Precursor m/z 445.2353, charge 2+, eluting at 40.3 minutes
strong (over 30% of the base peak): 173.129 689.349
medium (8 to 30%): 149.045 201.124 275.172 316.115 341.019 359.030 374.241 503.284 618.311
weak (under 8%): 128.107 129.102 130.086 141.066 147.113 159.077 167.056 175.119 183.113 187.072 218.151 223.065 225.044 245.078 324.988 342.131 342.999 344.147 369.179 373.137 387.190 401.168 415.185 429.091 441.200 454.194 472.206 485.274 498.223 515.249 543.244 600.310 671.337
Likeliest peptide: SIADEVGAK, probability 99%
Elemental formula: C37H64N10O15; Explained intensity: 73%; Protein match: Serine hydroxymethyltransferase 1 (glyA1, P9WGI9); Protein positions: 198-206; Species: Mycobacterium tuberculosis
Marked peaks:
y1	147.113
y2	218.151
y3	275.172
y4	374.241
y5	503.284
y6	618.311
y7	689.349
b2	201.124
b4	387.190
y1-H2O	129.102
y1-NH3	130.086
y5-H2O	485.274
y7-H2O	671.337
b2-H2O	183.113
b4-H2O	369.179
b5-H2O	498.223
a2	173.129
internal AD-CO	159.077
internal AD	187.072
internal DE	245.078
internal ADE	316.115
internal DEV	344.147
internal DEVG	401.168
internal ADEV	415.185

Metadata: Species of origin: Mycobacterium tuberculosis H37Rv. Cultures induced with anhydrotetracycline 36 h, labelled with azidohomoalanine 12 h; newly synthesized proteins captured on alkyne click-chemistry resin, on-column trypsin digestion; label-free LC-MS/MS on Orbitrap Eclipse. The proteins underwent trypsin digestion. Spectrometer: Orbitrap Eclipse.